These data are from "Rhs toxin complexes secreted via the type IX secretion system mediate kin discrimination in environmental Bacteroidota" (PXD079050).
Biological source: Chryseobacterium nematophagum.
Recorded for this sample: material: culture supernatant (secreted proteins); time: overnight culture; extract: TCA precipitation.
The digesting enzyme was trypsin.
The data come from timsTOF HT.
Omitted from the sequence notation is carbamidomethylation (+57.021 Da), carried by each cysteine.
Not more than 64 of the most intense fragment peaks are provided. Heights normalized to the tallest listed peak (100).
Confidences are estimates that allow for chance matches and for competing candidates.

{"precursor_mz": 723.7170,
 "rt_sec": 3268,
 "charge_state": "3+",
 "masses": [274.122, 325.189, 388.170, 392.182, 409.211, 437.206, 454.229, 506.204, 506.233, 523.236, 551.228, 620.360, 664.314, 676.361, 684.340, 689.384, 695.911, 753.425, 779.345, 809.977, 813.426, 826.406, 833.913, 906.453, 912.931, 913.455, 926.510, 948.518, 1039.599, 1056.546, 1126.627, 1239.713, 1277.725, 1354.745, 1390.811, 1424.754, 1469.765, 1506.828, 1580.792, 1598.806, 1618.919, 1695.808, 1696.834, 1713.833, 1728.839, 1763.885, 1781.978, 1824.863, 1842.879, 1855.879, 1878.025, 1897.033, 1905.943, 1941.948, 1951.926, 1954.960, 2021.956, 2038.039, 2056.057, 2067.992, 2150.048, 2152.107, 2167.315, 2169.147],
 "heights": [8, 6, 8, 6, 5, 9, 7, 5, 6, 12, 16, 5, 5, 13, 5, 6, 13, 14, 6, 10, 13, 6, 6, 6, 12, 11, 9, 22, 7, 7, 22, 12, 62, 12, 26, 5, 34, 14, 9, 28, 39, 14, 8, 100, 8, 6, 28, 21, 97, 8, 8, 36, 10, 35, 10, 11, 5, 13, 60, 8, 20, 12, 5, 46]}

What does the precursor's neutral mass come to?
The neutral mass is 2168.129 Da, from (m/z − 1.00728) × 3.

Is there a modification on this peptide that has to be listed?
No, none.

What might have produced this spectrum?
ICNYIDIPLQHINSDLLK - 99%

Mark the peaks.
689.38 y6, 1277.73 y11, 1390.81 y12, 695.91 y12²⁺, 753.43 y13²⁺, 1618.92 y14, 809.98 y14²⁺, 1781.98 y15, 948.52 y16²⁺, 2056.06 y17, 274.12 b2, 388.17 b3, 551.23 b4, 664.31 b5, 779.35 b6, 684.34 b11²⁺, 1878.03 y16-H2O, 2038.04 y17-H2O, 523.24 a4, 2169.15 precursor, 392.18 int. YID

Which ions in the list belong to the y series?
y6, y11, y12, y13, y14, y15, y16 and y17.

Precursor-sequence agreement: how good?
The calculated value is m/z 723.7173, and the resulting error is -0.4 ppm.